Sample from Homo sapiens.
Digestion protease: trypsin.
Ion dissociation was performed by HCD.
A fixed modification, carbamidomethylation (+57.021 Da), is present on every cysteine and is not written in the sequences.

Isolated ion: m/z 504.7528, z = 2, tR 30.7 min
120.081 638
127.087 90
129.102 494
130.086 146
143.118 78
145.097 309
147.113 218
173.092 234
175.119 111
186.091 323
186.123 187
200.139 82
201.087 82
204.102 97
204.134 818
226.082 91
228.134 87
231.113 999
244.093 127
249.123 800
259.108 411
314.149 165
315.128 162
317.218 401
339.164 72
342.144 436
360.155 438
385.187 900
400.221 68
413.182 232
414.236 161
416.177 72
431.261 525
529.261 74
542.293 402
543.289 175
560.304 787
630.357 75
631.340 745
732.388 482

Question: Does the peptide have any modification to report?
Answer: Yes. Modification entry: deamidation on Q5.

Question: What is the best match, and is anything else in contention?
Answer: EFTAQ[Deamidated]NLGK
Reliability: near certain, 98%
Alternative assignments: none

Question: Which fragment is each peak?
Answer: 204.134 -> y2 | 249.123 -> a2 | 560.304 -> y5 | 631.340 -> y6 | 120.081 -> immonium F | 431.261 -> y4 | 129.102 -> y1-H2O | 732.388 -> y7 | 360.155 -> b3-H2O | 259.108 -> b2-H2O | 317.218 -> y3 | 145.097 -> int TA-CO | 173.092 -> int TA | 147.113 -> y1 | 186.123 -> y2-H2O | 315.128 -> int AQ[Deamidated]N | 414.236 -> y4-NH3 | 130.086 -> y1-NH3 | 244.093 -> int Q[Deamidated]N | 228.134 -> int NL | 200.139 -> int NL-CO | 201.087 -> int AQ[Deamidated] | 416.177 -> int TAQ[Deamidated]N

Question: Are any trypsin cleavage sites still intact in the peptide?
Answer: Missed sites: 0.

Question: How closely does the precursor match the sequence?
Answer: Error in ppm: -1.3 (calculated m/z 504.7535).

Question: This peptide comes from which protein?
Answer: Eukaryotic translation initiation factor 3 subunit H (EIF3H, O15372), residues 332 to 340.